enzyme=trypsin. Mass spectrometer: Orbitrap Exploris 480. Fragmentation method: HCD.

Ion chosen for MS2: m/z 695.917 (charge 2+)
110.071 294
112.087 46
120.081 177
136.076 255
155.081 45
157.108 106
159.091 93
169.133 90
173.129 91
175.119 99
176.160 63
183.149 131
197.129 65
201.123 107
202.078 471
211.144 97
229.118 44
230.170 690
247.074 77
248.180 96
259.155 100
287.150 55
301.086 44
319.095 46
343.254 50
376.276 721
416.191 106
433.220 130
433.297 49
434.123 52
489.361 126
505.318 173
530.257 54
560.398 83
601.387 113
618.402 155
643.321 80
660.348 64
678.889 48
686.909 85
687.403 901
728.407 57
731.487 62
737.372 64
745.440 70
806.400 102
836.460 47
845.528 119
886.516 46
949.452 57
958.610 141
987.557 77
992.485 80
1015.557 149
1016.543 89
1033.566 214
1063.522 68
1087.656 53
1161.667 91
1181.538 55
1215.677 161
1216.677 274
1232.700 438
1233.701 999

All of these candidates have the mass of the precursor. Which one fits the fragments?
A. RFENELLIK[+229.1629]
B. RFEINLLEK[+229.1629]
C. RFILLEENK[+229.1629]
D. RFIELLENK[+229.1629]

B

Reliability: high
Ion assignments: y1 at 376.276, y2 at 505.318, y3 at 618.402, y4 at 731.487, y5 at 845.528, y6 at 958.610, y7 at 1087.656, b3 at 433.220, b5 at 660.348, b7 at 886.516, b8 at 1015.557, b2-NH3 at 287.150, b3-NH3 at 416.191, b5-NH3 at 643.321, a8 at 987.557, p-H2O²⁺ at 686.909, p-NH3²⁺ at 687.403, immonium R-NH3 at 112.087, immonium F at 120.081, whole tag at 230.170